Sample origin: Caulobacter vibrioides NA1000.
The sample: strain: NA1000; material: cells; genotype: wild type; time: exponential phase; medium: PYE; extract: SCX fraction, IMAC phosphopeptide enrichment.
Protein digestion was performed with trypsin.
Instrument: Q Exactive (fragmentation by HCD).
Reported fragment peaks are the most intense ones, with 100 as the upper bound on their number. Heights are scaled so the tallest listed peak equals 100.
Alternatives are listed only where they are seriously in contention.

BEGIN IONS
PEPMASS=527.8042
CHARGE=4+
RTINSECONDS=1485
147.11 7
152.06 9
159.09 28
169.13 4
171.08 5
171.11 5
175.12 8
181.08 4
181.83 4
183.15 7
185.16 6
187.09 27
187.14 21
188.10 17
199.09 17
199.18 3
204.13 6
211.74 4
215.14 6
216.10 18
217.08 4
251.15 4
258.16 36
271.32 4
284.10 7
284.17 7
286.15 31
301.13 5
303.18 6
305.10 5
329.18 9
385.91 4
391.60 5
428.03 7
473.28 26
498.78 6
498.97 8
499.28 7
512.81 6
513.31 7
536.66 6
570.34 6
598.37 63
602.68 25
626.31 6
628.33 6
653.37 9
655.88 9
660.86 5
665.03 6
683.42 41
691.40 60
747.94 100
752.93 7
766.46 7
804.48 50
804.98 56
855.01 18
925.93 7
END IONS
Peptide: VWNTLLADERVKPIGLGAR (prob. 99%)
Modified residues: none | Error: -1.2 ppm | Explained intensity: 75% | Bonds covered: 11 of 18 | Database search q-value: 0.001 | Protein: aminomethyltransferase (gcvT, A0A0H3CD57) | Residues: 214-232 | Taxon: Caulobacter vibrioides | Residues whose order the peaks leave open: V1-W2, E9-K12, P13-I14, G15-L16, G17-A18
Peak annotations: 175.12 -> y1, 303.18 -> y3, 473.28 -> y5, 683.42 -> y7, 598.37 -> y11^2, 655.88 -> y12^2, 691.40 -> y13^2, 747.94 -> y14^2, 498.97 -> y14^3, 804.48 -> y15^2, 536.66 -> y15^3, 855.01 -> y16^2, 570.34 -> y16^3, 286.15 -> b2, 602.68 -> b16^3, 258.16 -> a2, 171.11 -> internal IG, 187.14 -> internal TL-CO, 188.10 -> internal NT-CO, 215.14 -> internal TL, 216.10 -> internal NT, 301.13 -> internal WN, 329.18 -> internal NTL, 513.31 -> internal ERVK, 159.09 -> imm(W), 804.98 -> y15^2 M+1